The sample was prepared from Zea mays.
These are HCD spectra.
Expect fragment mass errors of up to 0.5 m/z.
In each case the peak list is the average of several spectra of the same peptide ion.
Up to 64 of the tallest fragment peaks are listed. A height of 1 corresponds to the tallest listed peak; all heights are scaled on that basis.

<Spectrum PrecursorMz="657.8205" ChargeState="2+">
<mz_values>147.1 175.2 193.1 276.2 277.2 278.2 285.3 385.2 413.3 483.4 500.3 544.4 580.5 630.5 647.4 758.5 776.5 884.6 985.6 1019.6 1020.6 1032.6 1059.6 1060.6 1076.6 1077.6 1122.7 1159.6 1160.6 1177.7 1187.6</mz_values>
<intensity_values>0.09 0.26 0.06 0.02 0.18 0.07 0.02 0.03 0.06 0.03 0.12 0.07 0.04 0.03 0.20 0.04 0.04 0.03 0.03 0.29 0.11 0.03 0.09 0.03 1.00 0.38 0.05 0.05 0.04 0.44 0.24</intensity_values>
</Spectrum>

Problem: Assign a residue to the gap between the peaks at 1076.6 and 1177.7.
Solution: The gap equals 101.1 and corresponds to threonine (T), which has a residue mass of 101.0.

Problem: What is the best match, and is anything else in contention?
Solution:
  HTGPFQFSTHR, probability 99%

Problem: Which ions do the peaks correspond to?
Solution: 1076.6: y9 | 1177.7: y10 | 1077.6: y9 M+1 | 1019.6: y8 | 175.2: y1 | 647.4: y5 | 500.3: y4 | 1020.6: y8 M+1 | 1059.6: y9-NH3 | 413.3: y3 | 1159.6: y10-H2O | 1122.7: b10-H2O | 758.5: y6-NH3 | 580.5: y10-H2O²⁺ | 630.5: y5-NH3 | 483.4: y4-NH3 | 985.6: b9-H2O | 1060.6: y9-NH3 M+1 | 884.6: b8-H2O

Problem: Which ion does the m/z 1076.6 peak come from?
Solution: The signal at m/z 1076.6 is annotated y9: the last 9 residues (GPFQFSTHR), charge 1+.